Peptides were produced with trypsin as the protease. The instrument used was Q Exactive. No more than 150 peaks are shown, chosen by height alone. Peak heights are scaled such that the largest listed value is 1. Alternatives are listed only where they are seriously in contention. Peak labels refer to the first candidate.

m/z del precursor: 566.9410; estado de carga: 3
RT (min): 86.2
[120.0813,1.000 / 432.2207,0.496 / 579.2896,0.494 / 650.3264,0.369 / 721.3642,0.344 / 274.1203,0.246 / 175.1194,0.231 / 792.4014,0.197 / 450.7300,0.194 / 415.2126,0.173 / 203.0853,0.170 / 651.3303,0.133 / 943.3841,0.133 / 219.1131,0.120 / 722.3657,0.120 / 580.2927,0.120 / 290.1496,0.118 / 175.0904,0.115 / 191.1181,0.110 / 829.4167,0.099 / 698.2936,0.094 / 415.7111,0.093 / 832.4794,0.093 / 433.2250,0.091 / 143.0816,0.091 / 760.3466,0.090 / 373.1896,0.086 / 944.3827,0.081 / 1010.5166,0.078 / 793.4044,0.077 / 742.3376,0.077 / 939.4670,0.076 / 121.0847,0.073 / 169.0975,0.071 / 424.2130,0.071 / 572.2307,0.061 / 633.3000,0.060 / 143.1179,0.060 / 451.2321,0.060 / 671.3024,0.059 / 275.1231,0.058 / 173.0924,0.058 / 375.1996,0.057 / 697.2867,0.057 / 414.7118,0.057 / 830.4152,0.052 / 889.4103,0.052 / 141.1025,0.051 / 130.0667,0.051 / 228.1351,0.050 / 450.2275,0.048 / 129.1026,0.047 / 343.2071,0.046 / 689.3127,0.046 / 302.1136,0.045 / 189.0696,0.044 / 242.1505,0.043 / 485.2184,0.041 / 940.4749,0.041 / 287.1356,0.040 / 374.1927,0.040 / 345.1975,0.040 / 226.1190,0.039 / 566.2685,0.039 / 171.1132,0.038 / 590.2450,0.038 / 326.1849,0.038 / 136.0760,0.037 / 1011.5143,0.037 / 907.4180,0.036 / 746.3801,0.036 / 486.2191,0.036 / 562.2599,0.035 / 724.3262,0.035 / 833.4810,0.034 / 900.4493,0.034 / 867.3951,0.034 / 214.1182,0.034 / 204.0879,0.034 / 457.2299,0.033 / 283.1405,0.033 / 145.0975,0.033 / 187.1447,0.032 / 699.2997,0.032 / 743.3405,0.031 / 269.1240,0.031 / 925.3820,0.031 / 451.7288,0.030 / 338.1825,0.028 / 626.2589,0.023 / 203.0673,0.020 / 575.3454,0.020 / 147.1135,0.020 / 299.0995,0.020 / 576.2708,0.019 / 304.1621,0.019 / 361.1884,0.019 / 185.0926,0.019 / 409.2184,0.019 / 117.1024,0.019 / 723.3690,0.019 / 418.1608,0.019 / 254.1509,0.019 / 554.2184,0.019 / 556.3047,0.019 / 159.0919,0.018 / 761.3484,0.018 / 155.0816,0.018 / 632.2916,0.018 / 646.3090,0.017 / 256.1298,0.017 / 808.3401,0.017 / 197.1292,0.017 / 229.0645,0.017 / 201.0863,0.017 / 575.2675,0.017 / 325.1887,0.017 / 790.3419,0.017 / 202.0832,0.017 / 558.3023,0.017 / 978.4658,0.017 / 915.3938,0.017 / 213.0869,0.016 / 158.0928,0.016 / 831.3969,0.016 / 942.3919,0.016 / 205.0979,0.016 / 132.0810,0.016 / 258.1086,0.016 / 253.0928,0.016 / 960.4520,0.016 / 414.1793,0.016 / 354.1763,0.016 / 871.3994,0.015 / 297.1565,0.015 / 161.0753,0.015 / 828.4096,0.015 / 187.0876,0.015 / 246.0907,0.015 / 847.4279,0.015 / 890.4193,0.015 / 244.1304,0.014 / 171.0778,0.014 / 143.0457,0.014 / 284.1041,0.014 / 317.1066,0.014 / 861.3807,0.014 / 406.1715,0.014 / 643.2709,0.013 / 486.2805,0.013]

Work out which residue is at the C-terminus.
Arginine, i.e. R.

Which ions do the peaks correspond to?
immonium F (120.0813) | immonium F isotope (121.0847) | internal AA (143.0816) | internal AV-CO (143.1179) | internal TA-CO (145.0975) | internal TA-H2O (155.0816) | y1-NH3 (158.0928) | internal AV (171.1132) | internal TA (173.0924) | y1 (175.1194) | internal AF-CO (191.1181) | internal AE (201.0863) | b3 (202.0832) | internal SD (203.0673) | internal FG (205.0979) | internal AAA (214.1182) | internal AF (219.1131) | internal AVA (242.1505) | internal GAE (258.1086) | y2-NH3 (287.1356) | y5++ (290.1496) | b4-H2O (299.0995) | y2 (304.1621) | b4 (317.1066) | y7++ (361.1884) | y3 (375.1996) | b5 (418.1608) | y4 (432.2207) | y4 isotope (433.2250) | y5-NH3 (562.2599) | b7-H2O (572.2307) | y5 (579.2896) | y5 isotope (580.2927) | b7 (590.2450) | y6-NH3 (633.3000) | y6 (650.3264) | y6 isotope (651.3303) | b8-H2O (671.3024) | b8 (689.3127) | y7 (721.3642) | y7 isotope (722.3657) | y7 2nd isotope (723.3690) | b9-H2O (742.3376) | b9-H2O isotope (743.3405) | b9 (760.3466) | b9 isotope (761.3484) | y8 (792.4014) | y8 isotope (793.4044) | b10-H2O (889.4103) | b10-H2O isotope (890.4193) | b10 (907.4180) | y9 (939.4670) | y9 isotope (940.4749) | b11-H2O (960.4520) | y10 (1010.5166) | y10 isotope (1011.5143)

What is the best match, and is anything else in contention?
GGSDTTAVAFAAAFGAER
Reliability: 99%

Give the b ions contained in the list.
b3, b4, b5, b7, b8, b9 and b10.

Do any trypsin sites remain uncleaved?
There are none.

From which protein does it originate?
Aspartokinase (Pden_0862, A1B0C9), residues 152 to 169.

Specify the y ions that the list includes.
y1, y2, y3, y4, y5, y6, y7, y8, y9 and y10.